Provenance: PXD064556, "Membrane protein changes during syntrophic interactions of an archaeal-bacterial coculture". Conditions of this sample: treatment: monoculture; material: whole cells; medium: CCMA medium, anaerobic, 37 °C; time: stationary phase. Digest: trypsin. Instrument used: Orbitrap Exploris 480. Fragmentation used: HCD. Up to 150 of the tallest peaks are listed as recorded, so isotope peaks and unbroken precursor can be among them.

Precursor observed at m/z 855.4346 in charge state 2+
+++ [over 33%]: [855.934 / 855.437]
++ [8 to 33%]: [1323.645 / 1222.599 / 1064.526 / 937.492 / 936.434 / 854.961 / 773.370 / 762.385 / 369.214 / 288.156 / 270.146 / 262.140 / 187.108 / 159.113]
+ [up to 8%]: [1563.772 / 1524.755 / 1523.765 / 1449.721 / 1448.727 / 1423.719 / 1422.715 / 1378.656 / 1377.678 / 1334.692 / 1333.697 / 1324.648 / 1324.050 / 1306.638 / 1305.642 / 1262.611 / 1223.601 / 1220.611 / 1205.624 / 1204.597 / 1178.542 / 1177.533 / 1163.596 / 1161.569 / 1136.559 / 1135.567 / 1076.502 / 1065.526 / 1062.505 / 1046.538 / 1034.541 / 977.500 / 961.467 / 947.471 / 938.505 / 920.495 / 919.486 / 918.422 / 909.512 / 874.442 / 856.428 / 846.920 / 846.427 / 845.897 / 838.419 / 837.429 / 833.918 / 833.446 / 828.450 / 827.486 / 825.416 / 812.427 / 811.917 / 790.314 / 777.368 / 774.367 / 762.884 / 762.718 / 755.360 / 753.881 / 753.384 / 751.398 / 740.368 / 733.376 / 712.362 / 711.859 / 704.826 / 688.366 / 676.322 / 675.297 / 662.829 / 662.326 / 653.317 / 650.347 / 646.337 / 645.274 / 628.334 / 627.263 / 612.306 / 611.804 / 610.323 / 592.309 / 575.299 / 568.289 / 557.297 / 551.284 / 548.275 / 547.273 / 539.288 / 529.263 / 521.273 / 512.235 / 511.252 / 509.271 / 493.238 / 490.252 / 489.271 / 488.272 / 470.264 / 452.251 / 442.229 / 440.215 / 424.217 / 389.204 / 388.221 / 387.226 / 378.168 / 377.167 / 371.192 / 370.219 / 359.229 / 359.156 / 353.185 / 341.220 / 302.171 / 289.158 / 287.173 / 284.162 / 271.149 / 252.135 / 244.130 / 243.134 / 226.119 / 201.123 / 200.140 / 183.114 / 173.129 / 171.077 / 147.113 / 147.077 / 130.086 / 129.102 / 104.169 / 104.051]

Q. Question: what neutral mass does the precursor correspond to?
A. Subtract 1.00728 from the m/z and multiply the result by 2: 1708.855 Da.

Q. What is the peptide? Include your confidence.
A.
* SVTVTSAKYPEGIDDK (99%)

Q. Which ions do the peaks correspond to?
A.
m/z 129.102: y1-H2O
m/z 130.086: y1-NH3
m/z 147.113: y1
m/z 159.113: a2
m/z 173.129: int VT-CO
m/z 183.114: int VT-H2O
m/z 187.108: b2
m/z 200.140: int AK
m/z 201.123: int VT
m/z 244.130: y2-H2O
m/z 262.140: y2
m/z 270.146: b3-H2O
m/z 271.149: b3-H2O M+1
m/z 284.162: int TVT-H2O
m/z 287.173: int SAK
m/z 288.156: b3
m/z 289.158: b3 M+1
m/z 302.171: int TVT
m/z 359.156: y3-H2O
m/z 359.229: a4
m/z 369.214: b4-H2O
m/z 370.219: b4-H2O M+1
m/z 377.167: y3
m/z 378.168: y3 M+1
m/z 387.226: b4
m/z 388.221: int TSAK
m/z 389.204: int TVTS
m/z 470.264: b5-H2O
m/z 488.272: b5
m/z 489.271: b5 M+1
m/z 490.252: y4
m/z 509.271: b10-NH3^2+
m/z 512.235: int PEGID
m/z 529.263: y5-H2O
m/z 547.273: y5
m/z 548.275: y5 M+1
m/z 557.297: b6-H2O
m/z 568.289: y10^2+
m/z 575.299: b6
m/z 611.804: y11^2+
m/z 612.306: y11^2+ M+1
m/z 627.263: int PEGIDD
m/z 628.334: b7-H2O
m/z 646.337: b7
m/z 653.317: y12-H2O^2+
m/z 662.326: y12^2+
m/z 662.829: y12^2+ M+1
m/z 676.322: y6
m/z 711.859: y13^2+
m/z 712.362: y13^2+ M+1
m/z 753.384: y14-H2O^2+
m/z 753.881: y14-H2O^2+ M+1
m/z 755.360: y7-H2O
m/z 762.385: y14^2+
m/z 762.884: y14^2+ M+1
m/z 773.370: y7
m/z 774.367: y7 M+1
m/z 811.917: y15^2+
m/z 846.427: prec-H2O^2+
m/z 855.437: prec^2+
m/z 855.934: prec^2+ M+1
m/z 909.512: a9
m/z 918.422: y8-H2O
m/z 919.486: b9-H2O
m/z 920.495: b9-H2O M+1
m/z 936.434: y8
m/z 937.492: b9
m/z 1064.526: y9
m/z 1065.526: y9 M+1
m/z 1135.567: y10
m/z 1163.596: b11
m/z 1204.597: y11-H2O
m/z 1220.611: b12
m/z 1222.599: y11
m/z 1223.601: y11 M+1
m/z 1305.642: y12-H2O
m/z 1306.638: y12-H2O M+1
m/z 1323.645: y12
m/z 1324.648: y12 M+1
m/z 1333.697: b13
m/z 1334.692: b13 M+1
m/z 1422.715: y13
m/z 1423.719: y13 M+1
m/z 1448.727: b14
m/z 1449.721: b14 M+1
m/z 1523.765: y14
m/z 1524.755: y14 M+1
m/z 1563.772: b15

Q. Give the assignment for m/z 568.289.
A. At m/z 568.289: y10^2+, corresponding to the last 10 residues (AKYPEGIDDK), charge 2+.

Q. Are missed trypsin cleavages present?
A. After K8; 1 in total.

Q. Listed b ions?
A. b2, b3, b4, b5, b6, b7, b9, b11, b12, b13, b14 and b15.

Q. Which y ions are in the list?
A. y1, y2, y3, y4, y5, y6, y7, y8, y9, y10, y11, y12, y13, y14 and y15.